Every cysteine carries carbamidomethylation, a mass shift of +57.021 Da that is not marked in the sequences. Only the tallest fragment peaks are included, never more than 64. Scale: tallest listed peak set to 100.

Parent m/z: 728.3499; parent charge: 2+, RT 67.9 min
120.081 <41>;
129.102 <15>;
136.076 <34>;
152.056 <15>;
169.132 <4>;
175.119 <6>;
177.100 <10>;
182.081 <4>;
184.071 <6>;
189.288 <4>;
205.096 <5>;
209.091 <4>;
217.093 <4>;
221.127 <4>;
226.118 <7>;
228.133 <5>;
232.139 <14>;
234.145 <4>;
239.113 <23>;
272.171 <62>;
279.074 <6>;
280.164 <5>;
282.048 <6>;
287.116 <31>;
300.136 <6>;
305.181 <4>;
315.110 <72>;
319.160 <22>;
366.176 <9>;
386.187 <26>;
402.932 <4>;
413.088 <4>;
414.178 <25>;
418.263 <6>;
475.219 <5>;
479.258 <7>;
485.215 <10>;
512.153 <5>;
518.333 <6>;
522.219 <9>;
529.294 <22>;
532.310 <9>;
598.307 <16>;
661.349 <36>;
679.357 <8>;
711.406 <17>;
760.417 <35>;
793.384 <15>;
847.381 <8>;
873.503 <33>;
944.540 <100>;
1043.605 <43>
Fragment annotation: y2+ at 234.145; y3+ at 305.181; y4+ at 418.263; y5+ at 532.310; y6+ at 661.349; y7+ at 760.417; y8+ at 873.503; y9+ at 944.540; y10+ at 1043.605; b2+ at 282.048; b3+ at 413.088; b4+ at 512.153; y1-H2O+ at 129.102; b2-H3PO4+ at 184.071; b3-H3PO4+ at 315.110; b4-H3PO4+ at 414.178; b5-H3PO4+ at 485.215; b6-H3PO4+ at 598.307; parent-H3PO4++ at 679.357; internal-NL at 228.133
Top candidate: NS(ph)MVALVENLASK
Match probability: 99%
Mods: phosphorylation on S2
Intensity explained: 50%
Bond coverage: 10 of 12
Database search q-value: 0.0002
Organism: Homo sapiens

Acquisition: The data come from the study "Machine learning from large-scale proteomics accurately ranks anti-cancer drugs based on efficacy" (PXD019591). Source species: Homo sapiens. Recorded for this sample: material: cancer cell line. Protease: trypsin. Acquired on Q Exactive Plus.